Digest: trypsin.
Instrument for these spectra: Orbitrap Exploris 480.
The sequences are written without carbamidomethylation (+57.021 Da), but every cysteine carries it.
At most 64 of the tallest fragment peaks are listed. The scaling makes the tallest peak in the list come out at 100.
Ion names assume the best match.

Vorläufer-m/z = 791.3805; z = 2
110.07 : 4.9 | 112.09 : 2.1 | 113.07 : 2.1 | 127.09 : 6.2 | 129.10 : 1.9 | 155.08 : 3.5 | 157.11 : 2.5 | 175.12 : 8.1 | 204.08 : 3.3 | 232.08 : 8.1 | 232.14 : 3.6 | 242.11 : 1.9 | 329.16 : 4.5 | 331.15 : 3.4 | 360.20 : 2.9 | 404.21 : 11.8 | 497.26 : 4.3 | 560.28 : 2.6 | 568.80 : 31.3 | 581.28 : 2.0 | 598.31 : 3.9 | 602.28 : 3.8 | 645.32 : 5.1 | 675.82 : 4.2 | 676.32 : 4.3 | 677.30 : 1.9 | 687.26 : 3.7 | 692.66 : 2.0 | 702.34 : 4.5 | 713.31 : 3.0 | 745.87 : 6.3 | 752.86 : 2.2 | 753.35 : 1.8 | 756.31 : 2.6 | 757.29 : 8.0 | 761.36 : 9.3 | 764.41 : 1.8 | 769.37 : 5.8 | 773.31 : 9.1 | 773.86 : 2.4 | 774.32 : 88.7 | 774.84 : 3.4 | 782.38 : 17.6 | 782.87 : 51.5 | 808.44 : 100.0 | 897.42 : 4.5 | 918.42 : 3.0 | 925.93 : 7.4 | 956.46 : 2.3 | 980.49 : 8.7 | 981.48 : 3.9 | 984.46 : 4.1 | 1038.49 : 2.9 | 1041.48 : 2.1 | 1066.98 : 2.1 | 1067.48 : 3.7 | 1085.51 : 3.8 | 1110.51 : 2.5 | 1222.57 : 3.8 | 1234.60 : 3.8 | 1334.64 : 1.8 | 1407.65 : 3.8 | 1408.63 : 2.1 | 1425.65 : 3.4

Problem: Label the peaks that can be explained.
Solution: Imm-H at 110.07, Imm-R-NH3 at 112.09, y1-H2O at 157.11, y1 at 175.12, a2 at 204.08, b2 at 232.08, y2 at 232.14, int DRG at 329.16, b3 at 331.15, y3 at 360.20, y4 at 497.26, y10-NH3 2+ at 560.28, y10 2+ at 568.80, y5-NH3 at 581.28, y5 at 598.31, b5 at 602.28, b12 2+ at 675.82, b12 2+ iso1 at 676.32, b7-H2O at 756.31, b7-NH3 at 757.29, b7 at 774.32, precursor-H2O 2+ at 782.38, precursor-NH3 2+ at 782.87, y7 at 808.44, a9 at 956.46, y9 at 980.49, b9 at 984.46, b10-H2O at 1067.48, b10 at 1085.51, b11 at 1222.57, y11-NH3 at 1234.60, b13 at 1407.65

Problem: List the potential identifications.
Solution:
  CAVDRGDPITHQGR 0.99